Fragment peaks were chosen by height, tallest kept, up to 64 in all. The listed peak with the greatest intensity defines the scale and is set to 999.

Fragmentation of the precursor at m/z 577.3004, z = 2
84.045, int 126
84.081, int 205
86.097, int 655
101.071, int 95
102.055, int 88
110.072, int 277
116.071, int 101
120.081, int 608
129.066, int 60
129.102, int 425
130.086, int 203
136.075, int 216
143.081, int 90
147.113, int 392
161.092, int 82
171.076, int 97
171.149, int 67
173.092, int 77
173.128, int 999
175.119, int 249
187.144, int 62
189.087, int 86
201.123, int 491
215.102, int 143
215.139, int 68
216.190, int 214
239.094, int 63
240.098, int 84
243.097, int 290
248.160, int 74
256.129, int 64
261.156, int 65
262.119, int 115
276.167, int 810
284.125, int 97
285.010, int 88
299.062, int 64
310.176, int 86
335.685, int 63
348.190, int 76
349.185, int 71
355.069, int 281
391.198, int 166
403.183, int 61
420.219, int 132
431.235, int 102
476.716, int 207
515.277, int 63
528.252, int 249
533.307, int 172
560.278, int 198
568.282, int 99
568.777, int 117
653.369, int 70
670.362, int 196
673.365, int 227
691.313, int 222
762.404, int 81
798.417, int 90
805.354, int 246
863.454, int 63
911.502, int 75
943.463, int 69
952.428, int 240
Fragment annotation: 175.119 (y1), 349.185 (y3), 420.219 (y4), 533.307 (y5), 670.362 (y6), 335.685 (y6^2), 798.417 (y7), 911.502 (y8), 243.097 (b2), 391.198 (y7-NH3^2), 215.102 (a2), 84.045 (imm. E-H2O), 86.097 (imm. L/I), 101.071 (imm. Q), 102.055 (imm. E), 110.072 (imm. H)
Candidate peptides: {"[Delta:H(2)C(2)]-SELQHLASSR": "medium, 70%", "something else": "very low, 30%"}

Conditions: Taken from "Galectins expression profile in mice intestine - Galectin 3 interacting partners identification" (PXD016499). Source organism: Mus musculus. Experimental condition: strain: C57BL/6; material: jejunum enterocytes. Cleavage enzyme: trypsin. Fragmentation was done with HCD.